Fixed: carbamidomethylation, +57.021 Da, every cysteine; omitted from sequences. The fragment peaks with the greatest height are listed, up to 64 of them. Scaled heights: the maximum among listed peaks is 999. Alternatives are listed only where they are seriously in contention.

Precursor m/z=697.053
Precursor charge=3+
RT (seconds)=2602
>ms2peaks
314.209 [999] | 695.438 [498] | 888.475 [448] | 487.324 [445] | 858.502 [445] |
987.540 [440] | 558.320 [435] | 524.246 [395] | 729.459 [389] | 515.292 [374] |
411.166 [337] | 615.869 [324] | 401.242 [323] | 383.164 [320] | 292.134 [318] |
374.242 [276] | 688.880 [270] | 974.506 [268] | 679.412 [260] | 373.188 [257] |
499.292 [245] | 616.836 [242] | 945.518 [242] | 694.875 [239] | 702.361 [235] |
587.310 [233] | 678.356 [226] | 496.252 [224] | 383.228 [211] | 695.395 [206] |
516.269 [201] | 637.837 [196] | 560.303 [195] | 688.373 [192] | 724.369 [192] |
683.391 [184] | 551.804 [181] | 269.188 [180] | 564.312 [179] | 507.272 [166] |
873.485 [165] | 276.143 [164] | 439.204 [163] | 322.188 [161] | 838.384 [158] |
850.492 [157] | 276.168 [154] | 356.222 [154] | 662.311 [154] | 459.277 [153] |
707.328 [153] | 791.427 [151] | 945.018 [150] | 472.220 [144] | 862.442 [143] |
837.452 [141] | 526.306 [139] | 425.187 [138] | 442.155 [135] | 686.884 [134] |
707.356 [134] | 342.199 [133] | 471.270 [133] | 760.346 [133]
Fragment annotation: 374.242 y3, 487.324 y4, 729.459 y6, 858.502 y7, 987.540 y8, 558.320 y9^2, 683.391 y11^2, 888.475 y15^2, 945.018 y16^2, 314.209 b3, 401.242 b4, 516.269 b5, 587.310 b6, 724.369 b7, 837.452 b8, 974.506 b9, 551.804 b10^2, 356.222 y6-H2O^2, 383.228 b4-H2O, 322.188 int. AHL, 411.166 int. SDAH, 524.246 int. HKEE, 945.518 y16^2 13C
Peptide matches:
* SLLSDAHLHKEELELNLK: 0.99
Modifications: none
Theoretical neutral mass: 2088.1215 Da
Cleavages seen: 13 of 17
Order not fixed by the main ion series: S1-L2, L13-E14, N16-K18

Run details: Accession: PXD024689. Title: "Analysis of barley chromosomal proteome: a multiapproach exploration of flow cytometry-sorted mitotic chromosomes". The sample analysed here came from Hordeum vulgare. Experimental condition: strain: Morex. Digestion: trypsin. The instrument in this experiment was maXis.